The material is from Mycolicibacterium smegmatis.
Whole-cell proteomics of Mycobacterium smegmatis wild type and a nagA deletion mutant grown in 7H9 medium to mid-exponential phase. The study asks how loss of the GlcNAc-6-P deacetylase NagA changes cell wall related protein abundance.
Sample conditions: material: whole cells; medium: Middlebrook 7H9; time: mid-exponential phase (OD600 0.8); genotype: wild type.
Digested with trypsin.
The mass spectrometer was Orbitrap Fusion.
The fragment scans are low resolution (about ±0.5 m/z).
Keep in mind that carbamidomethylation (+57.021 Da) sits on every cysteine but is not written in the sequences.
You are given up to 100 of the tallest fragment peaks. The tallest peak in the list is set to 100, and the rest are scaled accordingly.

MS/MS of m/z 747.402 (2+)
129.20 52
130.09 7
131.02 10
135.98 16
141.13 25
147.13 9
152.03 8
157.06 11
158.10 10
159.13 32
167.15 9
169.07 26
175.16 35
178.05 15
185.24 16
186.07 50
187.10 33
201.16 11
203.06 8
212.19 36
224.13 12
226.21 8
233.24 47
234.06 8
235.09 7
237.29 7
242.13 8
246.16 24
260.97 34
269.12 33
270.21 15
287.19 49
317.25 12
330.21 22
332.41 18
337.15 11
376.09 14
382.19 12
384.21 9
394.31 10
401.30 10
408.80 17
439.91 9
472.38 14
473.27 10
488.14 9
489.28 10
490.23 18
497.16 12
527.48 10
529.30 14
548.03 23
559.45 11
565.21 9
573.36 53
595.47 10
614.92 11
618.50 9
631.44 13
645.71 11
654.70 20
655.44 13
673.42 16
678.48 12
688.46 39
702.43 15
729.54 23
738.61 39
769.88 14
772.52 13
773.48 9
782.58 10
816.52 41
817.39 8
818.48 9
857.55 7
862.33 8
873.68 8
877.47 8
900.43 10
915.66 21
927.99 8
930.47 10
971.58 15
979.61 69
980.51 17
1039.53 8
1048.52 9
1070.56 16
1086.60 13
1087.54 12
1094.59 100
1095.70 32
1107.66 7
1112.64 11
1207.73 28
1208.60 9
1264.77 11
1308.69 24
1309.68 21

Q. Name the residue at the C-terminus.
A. R (arginine).

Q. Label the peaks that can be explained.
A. y1+ 175.16 | y3+ 401.30 | y4+ 472.38 | y5+ 573.36 | y6+ 688.46 | y7+ 816.52 | y7++ 408.80 | y8+ 979.61 | y9+ 1094.59 | y9++ 548.03 | y10+ 1207.73 | y11+ 1308.69 | b2+ 186.07 | b3+ 287.19 | b6+ 678.48 | b2-NH3+ 169.07 | b3-H2O+ 269.12 | b4-H2O+ 382.19 | parent-H2O++ 738.61 | imm(Y) 135.98 | y7+ 13C 817.39 | y8+ 13C 980.51 | y9+ 13C 1095.70 | y10+ 13C 1208.60 | y11+ 13C 1309.68

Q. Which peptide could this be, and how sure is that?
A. GQTIDYKDTALLR, probability 99%

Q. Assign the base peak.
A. Assignment for m/z 1094.59: y9+, i.e. the last 9 residues (DYKDTALLR), charge 1+.

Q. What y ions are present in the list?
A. y1, y3, y4, y5, y6, y7, y8, y9, y10 and y11.